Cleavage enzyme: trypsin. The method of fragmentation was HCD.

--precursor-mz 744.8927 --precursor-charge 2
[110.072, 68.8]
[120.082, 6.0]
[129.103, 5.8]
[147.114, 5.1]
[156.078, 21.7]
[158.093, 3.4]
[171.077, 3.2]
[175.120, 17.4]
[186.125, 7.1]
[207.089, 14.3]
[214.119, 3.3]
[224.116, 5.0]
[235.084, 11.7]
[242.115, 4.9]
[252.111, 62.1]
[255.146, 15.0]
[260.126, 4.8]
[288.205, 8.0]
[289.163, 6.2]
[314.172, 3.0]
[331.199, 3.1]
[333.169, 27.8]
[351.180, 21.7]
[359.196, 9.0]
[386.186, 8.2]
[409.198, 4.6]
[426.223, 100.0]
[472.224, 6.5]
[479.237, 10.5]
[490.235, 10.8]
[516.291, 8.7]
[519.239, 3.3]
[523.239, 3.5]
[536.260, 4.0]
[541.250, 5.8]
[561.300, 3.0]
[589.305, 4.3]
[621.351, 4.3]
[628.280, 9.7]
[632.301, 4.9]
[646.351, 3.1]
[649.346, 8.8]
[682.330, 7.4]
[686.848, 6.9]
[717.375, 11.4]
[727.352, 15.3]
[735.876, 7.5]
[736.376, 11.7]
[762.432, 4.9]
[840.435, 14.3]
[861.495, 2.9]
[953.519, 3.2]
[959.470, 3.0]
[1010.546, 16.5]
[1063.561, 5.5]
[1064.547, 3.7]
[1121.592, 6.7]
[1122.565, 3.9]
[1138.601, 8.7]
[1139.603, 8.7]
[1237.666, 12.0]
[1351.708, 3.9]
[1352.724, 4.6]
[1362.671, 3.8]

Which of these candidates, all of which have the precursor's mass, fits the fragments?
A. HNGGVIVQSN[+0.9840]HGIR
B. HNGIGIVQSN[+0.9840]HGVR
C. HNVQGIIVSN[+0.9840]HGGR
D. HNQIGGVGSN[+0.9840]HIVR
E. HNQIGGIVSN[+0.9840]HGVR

Candidate C. Matching the b and y ions to the spectrum gives 5 for A, 6 for B, 20 for C, 4 for D and 4 for E.

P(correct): 99%
Labelled peaks: 175.120 y_1, 289.163 y_3, 426.223 y_4, 541.250 y_5, 628.280 y_6, 727.352 y_7, 840.435 y_8, 953.519 y_9, 1010.546 y_10, 1138.601 y_11, 1237.666 y_12, 1351.708 y_13, 252.111 b_2, 351.180 b_3, 479.237 b_4, 536.260 b_5, 649.346 b_6, 762.432 b_7, 861.495 b_8, 1063.561 b_10, 158.093 y_1-17, 409.198 y_4-17, 235.084 b_2-17, 333.169 b_3-18, 519.239 b_5-17, 224.116 a_2, 621.351 a_6, 736.376 precursor-17^2, 186.125 int NV-28, 214.119 int NV, 110.072 imm. H, 1139.603 y_11 13C